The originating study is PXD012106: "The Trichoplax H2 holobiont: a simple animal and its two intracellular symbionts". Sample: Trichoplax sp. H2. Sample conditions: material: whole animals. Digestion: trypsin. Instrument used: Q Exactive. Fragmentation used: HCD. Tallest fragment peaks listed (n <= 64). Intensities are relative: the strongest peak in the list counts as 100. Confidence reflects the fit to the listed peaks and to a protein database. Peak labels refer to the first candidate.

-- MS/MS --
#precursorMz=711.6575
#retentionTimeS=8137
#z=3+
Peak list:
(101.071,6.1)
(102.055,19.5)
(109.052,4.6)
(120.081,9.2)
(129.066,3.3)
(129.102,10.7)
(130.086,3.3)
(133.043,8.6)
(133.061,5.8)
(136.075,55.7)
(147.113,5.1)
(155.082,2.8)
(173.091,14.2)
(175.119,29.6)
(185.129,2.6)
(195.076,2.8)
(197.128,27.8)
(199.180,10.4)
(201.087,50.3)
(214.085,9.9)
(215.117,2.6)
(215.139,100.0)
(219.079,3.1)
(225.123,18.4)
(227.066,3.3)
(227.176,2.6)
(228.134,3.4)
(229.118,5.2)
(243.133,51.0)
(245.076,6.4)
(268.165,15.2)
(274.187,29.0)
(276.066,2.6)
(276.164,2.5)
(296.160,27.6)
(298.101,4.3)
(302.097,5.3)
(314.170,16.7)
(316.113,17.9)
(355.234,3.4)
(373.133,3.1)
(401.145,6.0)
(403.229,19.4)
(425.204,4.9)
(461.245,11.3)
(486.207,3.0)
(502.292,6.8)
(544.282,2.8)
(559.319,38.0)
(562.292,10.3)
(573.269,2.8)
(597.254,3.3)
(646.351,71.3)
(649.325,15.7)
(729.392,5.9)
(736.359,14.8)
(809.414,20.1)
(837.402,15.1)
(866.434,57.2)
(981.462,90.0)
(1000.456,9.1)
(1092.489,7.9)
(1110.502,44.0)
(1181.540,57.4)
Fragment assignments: imm(Y) (136.075); y1 (175.119); imm(E) (102.055); y6 (649.325); y8 (837.402); y7 (736.359); y4 (461.245); a2 (199.180); y5 (562.292); y9 (1000.456); imm(C(cam)) (133.043); imm(Q) (101.071); b7 (729.392); b3 (355.234); y5-H2O (544.282); b2 (227.176); y2 (276.164)
Hits: {"LLQM[Oxidation]AGVEDC[Carbamidomethyl]YTSSTGQTR": "99%"}
Mods: oxidation on M4 and carbamidomethylation on C10; Error: -0.4 ppm; Backbone bonds with an ion: 11 of 18; Source protein: Small ribosomal subunit protein uS5 (TRIADDRAFT_37229, B3RPU7); Protein positions: 202-220; Residues the ladder does not order: M4-V7, E8-C10, G16-Q17
Probable second peptide in the scan: ELAEDGYSGVEVR/2 at m/z 712.34, with b2 (243.133); y2 (274.187); b3 (314.170); y3 (403.229); y5 (559.319); y6 (646.351); y7 (809.414); y8 (866.434); y9 (981.462); y10 (1110.502); y11 (1181.540)